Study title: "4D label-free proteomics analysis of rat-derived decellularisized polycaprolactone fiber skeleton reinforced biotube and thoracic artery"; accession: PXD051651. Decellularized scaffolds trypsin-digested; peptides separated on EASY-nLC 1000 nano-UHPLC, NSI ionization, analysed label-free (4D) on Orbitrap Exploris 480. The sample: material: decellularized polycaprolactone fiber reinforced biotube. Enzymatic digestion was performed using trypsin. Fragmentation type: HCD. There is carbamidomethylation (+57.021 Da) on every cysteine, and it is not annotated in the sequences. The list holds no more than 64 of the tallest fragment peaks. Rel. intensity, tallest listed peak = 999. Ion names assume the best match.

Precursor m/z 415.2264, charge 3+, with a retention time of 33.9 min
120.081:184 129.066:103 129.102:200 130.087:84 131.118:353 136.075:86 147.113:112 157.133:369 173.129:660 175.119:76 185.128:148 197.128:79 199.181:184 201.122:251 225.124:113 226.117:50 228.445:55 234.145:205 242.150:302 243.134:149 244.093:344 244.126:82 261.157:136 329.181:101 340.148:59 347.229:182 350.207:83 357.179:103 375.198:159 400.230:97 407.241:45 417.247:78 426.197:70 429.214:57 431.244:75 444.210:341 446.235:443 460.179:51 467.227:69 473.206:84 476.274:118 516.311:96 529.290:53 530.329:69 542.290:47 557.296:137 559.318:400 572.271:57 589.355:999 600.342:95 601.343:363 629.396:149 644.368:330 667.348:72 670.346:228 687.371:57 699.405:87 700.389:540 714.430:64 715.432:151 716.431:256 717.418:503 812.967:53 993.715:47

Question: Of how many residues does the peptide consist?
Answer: 11 amino acid residues.

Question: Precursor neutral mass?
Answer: The calculation (m/z − 1.00728) × 3 returns 1242.657 Da.

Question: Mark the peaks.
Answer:
- y1-H2O, 129.102
- y1-NH3, 130.087
- y1, 147.113
- a2, 173.129
- b2, 201.122
- y2-NH3, 244.126
- y2, 261.157
- b3, 329.181
- internal LQD, 357.179
- y3, 375.198
- b4-H2O, 426.197
- y4-NH3, 429.214
- b4, 444.210
- y4, 446.235
- y5-NH3, 542.290
- b5, 557.296
- y5, 559.318
- b6-H2O, 667.348
- y6-NH3, 670.346
- y6, 687.371

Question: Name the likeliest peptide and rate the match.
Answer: SLQDLQLANNK (99%)
Another precursor seems to contribute: LQLELSK [z=2] - y2 234.145, b2 242.150, y3 347.229, y4 476.274, y5 589.355, y6 717.418